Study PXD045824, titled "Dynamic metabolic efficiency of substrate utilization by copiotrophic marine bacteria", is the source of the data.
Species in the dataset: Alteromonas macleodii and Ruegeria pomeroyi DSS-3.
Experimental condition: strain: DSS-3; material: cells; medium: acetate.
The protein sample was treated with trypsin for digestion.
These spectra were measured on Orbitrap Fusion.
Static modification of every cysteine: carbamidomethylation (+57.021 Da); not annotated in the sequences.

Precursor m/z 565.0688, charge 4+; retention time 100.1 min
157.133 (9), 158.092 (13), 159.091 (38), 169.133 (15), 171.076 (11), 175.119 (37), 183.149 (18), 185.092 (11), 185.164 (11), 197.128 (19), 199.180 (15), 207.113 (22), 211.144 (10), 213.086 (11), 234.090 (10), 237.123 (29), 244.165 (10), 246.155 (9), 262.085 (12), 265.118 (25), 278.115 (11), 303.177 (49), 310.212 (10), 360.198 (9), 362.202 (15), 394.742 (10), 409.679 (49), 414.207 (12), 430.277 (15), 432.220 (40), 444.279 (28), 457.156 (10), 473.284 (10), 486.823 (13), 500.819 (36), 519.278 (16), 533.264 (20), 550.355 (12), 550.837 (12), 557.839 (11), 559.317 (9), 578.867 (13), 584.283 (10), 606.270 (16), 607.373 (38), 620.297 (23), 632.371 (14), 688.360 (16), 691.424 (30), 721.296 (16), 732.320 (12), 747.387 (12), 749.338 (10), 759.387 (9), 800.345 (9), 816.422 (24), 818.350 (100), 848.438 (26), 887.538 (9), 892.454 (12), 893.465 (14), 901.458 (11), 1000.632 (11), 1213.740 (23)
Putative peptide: KAGLAHIPVIVGGIIPDEDSQK
How sure: 0.99
Modified residues: none
Molecular formula: C101H169N27O31
Backbone bonds with an ion: 11 of 21
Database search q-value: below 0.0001
Order taken from the database: K1-I7, E18-D19, S20-K22
Peaks accounted for: internal-IPV (310.212) | y3 (362.202) | b8²⁺ (394.742) | y7²⁺ (409.679) | b9²⁺ (444.279) | internal-PDED (457.156) | b10²⁺ (500.819) | b11²⁺ (550.355) | b12²⁺ (578.867) | y5 (606.270) | b13²⁺ (607.373) | b7 (691.424) | y6 (721.296) | y7-H2O (800.345) | y7 (818.350) | b9 (887.538) | b10 (1000.632) | b13 (1213.740)